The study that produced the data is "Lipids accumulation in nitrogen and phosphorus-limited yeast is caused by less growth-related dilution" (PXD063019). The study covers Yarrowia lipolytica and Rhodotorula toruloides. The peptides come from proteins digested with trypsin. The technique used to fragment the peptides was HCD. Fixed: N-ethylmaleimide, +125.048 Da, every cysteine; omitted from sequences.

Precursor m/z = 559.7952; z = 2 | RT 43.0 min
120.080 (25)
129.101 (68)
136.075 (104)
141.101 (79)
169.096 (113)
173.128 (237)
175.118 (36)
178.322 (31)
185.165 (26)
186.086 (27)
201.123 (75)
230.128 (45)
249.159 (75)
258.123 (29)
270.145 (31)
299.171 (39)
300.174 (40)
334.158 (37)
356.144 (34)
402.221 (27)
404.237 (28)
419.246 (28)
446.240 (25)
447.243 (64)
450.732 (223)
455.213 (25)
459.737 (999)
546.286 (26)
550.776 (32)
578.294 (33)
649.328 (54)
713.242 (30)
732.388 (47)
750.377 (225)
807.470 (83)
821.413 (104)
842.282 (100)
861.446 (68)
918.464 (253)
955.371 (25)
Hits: {"SLPATASWASK": "secure"}
Theoretical neutral mass: 1117.5768 Da
Precursor error: -0.8 ppm
Matched intensity: 70%
Bonds covered: 5 of 10
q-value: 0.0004
Neutral mass: 1117.576 Da
Peptide ends: one end was not made by the enzyme
Ions assigned:
- y5+, 578.294
- y6+ +A, 649.328
- y7+ +T, 750.377
- y8+ +A, 821.413
- y9+ +P, 918.464
- y9++, 459.737
- b2+ +SL, 201.123
- y1-H2O+, 129.101
- y9-H2O++, 450.732
- a2+, 173.128
- internal PA-CO, 141.101
- internal PA, 169.096
- internal WA-CO, 230.128
- internal WA, 258.123
- internal PAT, 270.145